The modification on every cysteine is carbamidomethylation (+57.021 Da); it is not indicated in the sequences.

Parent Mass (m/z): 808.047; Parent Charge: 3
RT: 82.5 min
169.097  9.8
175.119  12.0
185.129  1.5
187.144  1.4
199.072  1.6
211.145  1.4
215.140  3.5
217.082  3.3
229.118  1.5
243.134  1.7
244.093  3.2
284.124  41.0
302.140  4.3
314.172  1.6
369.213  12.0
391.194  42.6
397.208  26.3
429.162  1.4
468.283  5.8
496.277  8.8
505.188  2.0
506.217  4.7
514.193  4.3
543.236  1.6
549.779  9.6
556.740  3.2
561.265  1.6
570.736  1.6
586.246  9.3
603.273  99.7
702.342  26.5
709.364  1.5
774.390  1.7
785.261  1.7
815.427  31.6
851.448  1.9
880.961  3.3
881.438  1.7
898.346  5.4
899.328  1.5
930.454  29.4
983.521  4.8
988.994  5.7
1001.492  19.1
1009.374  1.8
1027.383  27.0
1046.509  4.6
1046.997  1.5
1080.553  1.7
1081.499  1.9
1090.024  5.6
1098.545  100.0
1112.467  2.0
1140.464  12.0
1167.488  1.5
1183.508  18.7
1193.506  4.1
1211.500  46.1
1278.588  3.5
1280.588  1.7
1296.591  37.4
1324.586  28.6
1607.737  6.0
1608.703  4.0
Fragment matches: 175.12 y_1 | 391.19 y_3 | 506.22 y_4 | 603.27 y_5 | 302.14 y_5²⁺ | 702.34 y_6 | 815.43 y_7 | 930.45 y_8 | 1001.49 y_9 | 1098.55 y_10 | 549.78 y_10²⁺ | 988.99 y_18²⁺ | 1046.51 y_19²⁺ | 1090.02 y_20²⁺ | 244.09 b_3 | 785.26 b_8 | 898.35 b_9 | 1027.38 b_10 | 1140.46 b_11 | 1211.50 b_12 | 1324.59 b_13 | 586.25 y_5-NH3 | 1009.37 b_10-H2O | 1112.47 a_11 | 1183.51 a_12 | 1296.59 a_13 | 169.10 internal PA | 185.13 internal LA | 187.14 internal TI-CO | 199.07 internal ES-H2O | 211.15 internal LP | 215.14 internal TI | 217.08 internal ES | 229.12 internal DL | 243.13 internal IE | 284.12 internal PAD | 314.17 internal ELA | 397.21 internal LPAD | 429.16 internal PDSE | 496.28 internal PADLV
Ranking: {"GGESDSETIELALPADLVPDSER with a sodium ion in place of a proton (+21.982 Da); the site is not settled": "90%"}
Protein match: Uncharacterized protein (DPMN_108189, A0A9D4QKP6)
Position in protein: 292-314

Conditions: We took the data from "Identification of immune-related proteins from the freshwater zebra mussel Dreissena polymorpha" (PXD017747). Origin (species): Dreissena polymorpha. The digestion used trypsin. The measurements were made on Q Exactive HF.